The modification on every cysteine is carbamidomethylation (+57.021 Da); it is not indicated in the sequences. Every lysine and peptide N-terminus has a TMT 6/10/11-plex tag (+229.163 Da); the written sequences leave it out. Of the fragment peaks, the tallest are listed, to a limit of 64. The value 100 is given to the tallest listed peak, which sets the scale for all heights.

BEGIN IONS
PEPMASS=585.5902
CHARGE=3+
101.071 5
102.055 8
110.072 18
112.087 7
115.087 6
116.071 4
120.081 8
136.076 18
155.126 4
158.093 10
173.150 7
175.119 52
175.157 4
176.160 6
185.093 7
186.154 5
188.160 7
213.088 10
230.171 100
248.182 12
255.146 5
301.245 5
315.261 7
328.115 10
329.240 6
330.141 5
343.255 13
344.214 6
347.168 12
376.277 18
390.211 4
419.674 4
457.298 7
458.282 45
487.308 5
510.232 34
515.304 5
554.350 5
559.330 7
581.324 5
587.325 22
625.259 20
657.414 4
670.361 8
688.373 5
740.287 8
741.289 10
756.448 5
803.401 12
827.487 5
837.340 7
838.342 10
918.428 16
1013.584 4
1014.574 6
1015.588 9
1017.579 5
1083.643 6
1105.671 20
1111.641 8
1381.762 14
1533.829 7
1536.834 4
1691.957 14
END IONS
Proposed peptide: LDETDDPDDYGDR
Reliability: 99%
Other contenders: none in contention
Elemental formula: C69[13C]4H108N17[15N]O32; Calculated mass: 1753.7482 Da; Precursor error: +0.3 ppm; Share of listed intensity explained: 60%; Backbone bonds with an ion: 11 of 12; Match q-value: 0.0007; Source protein: Calpain-1 catalytic subunit (CAPN1, P07384); Neutral mass: 1753.749 Da; Residues the ladder does not order: G11-D12
Interpreted peaks: {"immonium E": 102.06, "immonium R-NH3": 112.09, "immonium Y": 136.08, "y1-NH3": 158.09, "y1": 175.12, "internal-DP-CO": 185.09, "internal-DP": 213.09, "intact tag": 230.17, "a1": 315.26, "internal-DDP": 328.12, "y3-NH3": 330.14, "b1": 343.26, "y3": 347.17, "b2": 458.28, "y4": 510.23, "a3": 559.33, "b3": 587.33, "y5": 625.26, "b4-H2O": 670.36, "b4": 688.37, "y6": 740.29, "b5": 803.40, "y7": 837.34, "b6": 918.43}

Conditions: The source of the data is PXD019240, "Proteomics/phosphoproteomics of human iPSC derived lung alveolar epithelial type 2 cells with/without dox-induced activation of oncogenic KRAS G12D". The sample originates from Homo sapiens. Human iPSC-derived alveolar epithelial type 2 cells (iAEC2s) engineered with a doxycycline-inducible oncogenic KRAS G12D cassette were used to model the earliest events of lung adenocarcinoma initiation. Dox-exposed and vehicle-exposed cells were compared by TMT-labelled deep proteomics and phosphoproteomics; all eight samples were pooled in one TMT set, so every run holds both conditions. Conditions of this sample: strain: iPSC line with NKX2-1 GFP and SFTPC tdTomato reporters; material: iPSC-derived alveolar epithelial type 2 cells; genotype: doxycycline-inducible KRAS G12D in AAVS1; extract: whole proteome; tmt mix: doxycycline vs vehicle. Enzyme used for proteolysis: trypsin. Mass spectrometer used: Q Exactive HF-X. The software merged each recognised isotope cluster into one peak at charge 1.